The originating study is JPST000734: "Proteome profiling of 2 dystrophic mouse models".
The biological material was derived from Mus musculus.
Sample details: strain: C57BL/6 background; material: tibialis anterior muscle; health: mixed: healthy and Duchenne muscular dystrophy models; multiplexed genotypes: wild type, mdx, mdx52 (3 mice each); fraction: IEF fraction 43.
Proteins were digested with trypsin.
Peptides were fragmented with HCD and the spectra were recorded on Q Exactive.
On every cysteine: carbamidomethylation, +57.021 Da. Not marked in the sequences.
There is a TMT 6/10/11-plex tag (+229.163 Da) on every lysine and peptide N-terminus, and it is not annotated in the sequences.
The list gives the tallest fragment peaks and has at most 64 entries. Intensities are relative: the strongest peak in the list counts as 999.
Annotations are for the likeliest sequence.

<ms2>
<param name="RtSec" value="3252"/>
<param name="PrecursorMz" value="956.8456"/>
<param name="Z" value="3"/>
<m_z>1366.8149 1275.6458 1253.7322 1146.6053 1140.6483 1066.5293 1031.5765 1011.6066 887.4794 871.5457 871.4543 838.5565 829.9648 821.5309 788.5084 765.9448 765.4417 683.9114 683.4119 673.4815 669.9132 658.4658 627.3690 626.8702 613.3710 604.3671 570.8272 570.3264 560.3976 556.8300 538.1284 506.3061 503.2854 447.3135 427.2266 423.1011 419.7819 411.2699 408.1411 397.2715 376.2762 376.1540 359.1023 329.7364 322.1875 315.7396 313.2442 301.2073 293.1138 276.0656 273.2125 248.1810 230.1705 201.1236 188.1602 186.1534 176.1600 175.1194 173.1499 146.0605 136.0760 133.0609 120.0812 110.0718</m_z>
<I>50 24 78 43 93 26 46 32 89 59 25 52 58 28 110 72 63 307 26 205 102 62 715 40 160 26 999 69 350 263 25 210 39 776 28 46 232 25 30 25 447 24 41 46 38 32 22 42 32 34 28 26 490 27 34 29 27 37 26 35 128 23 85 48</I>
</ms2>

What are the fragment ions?
570.83 = b5++, 447.31 = y2+, 627.37 = b6++, 230.17 = cleaved tag, 376.28 = y1+, 560.40 = y3+, 683.91 = b7++, 506.31 = b4++, 673.48 = y4+, 136.08 = imm Y, 788.51 = y5+, 1140.65 = b5+, 887.48 = b10++, 1253.73 = b6+, 765.94 = b8++ iso1, 765.44 = b8++, 658.47 = b2+, 871.55 = y6-CH4SO+, 829.96 = b9++, 1366.81 = b7+, 423.10 = internal DCM[Oxidation], 1031.58 = y7-CH4SO+, 329.74 = b2++, 1146.61 = y8-CH4SO+, 301.21 = b1+, 276.07 = internal DC, 1011.61 = b4+, 293.11 = internal YE, 408.14 = internal YED, 273.21 = a1+, 821.53 = b3+, 411.27 = b3++, 538.13 = internal DCM[Oxidation]D, 1275.65 = y16-H2O++, 376.15 = internal M[Oxidation]DL

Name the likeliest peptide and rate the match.
AKYW[Trp->Kynurenin]ELIYEDCM[Oxidation]DLIAK
Confidence in the match: fairly confident, 90%

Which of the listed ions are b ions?
b1, b2, b3, b4, b5, b6, b7, b8, b9 and b10.

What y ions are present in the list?
y1, y2, y3, y4 and y5.

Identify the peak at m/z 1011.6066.
m/z 1011.6066 corresponds to b4+, i.e. the first 4 residues (AKYW), charge 1+.